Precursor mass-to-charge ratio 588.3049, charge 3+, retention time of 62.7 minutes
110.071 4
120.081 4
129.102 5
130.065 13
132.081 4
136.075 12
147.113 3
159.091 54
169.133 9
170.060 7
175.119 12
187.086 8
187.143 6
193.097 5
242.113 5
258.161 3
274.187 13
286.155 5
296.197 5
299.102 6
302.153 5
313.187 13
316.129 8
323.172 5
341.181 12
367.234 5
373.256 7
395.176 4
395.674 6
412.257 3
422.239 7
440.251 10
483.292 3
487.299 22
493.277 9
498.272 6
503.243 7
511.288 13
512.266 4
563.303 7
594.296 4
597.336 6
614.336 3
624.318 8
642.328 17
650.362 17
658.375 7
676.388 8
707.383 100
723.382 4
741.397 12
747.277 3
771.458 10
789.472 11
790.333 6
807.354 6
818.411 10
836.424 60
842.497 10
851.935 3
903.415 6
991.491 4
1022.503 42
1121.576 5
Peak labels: 136.08 Imm-Y, 159.09 Imm-W, 175.12 y1, 242.11 b3, 258.16 int VW-CO, 274.19 y2, 286.16 int VW, 296.20 int PVV, 302.15 int VAM, 313.19 a4, 316.13 int WE, 323.17 b4-H2O, 341.18 b4, 367.23 int PVVA, 373.26 y3, 412.26 a5, 422.24 b5-H2O, 440.25 b5, 483.29 a6, 487.30 y4, 493.28 b6-H2O, 498.27 int PVVAM, 503.24 y8-NH3^2, 511.29 b6, 614.34 a7, 624.32 b7-H2O, 642.33 b7, 650.36 y5, 707.38 y6, 723.38 b8-H2O, 741.40 b8, 818.41 y7-H2O, 836.42 y7, 1022.50 y8, 1121.58 y9
Rank 1: SGPVVAMVWEGYNVVR (fairly high)
Modifications: none
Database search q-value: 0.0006
From protein: Nucleoside diphosphate kinase, mitochondrial (NME4, O00746)
Protein positions: 103-118
Observed mass: 1761.893 Da
Termini: one end was not made by the enzyme
Order not shown by the fragments: S1-P3

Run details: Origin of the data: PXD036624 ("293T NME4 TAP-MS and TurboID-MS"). The sample is from Homo sapiens. The protease here was trypsin. Spectra from Q Exactive HF, fragmentation method HCD.